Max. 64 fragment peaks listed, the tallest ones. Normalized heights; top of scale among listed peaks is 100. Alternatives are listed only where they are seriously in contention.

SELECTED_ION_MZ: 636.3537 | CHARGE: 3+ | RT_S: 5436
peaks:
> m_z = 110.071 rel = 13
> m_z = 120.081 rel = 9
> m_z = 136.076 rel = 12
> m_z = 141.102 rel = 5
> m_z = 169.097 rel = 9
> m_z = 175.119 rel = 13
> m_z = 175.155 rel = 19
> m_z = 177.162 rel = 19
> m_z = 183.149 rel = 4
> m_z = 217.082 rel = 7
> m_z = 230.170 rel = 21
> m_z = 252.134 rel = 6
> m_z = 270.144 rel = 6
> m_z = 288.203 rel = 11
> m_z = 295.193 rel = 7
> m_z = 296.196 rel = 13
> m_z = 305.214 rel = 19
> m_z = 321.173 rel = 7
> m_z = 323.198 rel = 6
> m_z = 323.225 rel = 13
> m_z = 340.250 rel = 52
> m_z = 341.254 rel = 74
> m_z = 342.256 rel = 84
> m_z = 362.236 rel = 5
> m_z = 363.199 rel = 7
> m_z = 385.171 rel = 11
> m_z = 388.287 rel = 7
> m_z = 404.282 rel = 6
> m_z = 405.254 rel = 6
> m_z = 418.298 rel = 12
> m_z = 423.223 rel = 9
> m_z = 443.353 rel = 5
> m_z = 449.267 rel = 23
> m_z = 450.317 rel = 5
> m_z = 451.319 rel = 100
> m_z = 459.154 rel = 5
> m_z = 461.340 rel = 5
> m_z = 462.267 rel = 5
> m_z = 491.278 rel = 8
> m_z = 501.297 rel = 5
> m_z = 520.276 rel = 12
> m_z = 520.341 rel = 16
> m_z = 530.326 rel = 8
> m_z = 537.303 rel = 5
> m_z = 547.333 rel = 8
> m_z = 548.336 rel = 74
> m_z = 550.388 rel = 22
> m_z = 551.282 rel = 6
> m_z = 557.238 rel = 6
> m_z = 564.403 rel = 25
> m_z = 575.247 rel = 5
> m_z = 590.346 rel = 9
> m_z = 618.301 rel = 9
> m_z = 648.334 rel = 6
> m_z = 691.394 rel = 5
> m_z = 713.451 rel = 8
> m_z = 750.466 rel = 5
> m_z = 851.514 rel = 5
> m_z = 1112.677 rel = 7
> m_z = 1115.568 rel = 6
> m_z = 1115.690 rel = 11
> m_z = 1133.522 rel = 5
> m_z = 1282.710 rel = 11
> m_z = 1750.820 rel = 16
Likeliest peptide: QMTDVVLTPATDALK(tmtpro), probability 90%
Elemental formula: C77[13C]7H144N18[15N]2O27S
Mass error: -0.7 ppm
Organism: Mus musculus
Measured neutral mass: 1906.039 Da
Residues the ladder does not order: Q1-V5, V6-A10, D12-A13
Peak assignments:
whole tag	305.21
y1	451.32
b4-NH3	459.15
y7-H2O^2	501.30
b5-H2O	557.24
y2	564.40
b5	575.25
y4	750.47
y5	851.51

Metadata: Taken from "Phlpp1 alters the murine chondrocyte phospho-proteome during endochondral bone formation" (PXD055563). Origin (species): Mus musculus. Recorded for this sample: material: chondrocytes; extract: total protein (unenriched); fraction: 09. Digestion: trypsin. Spectra from Orbitrap Fusion Lumos.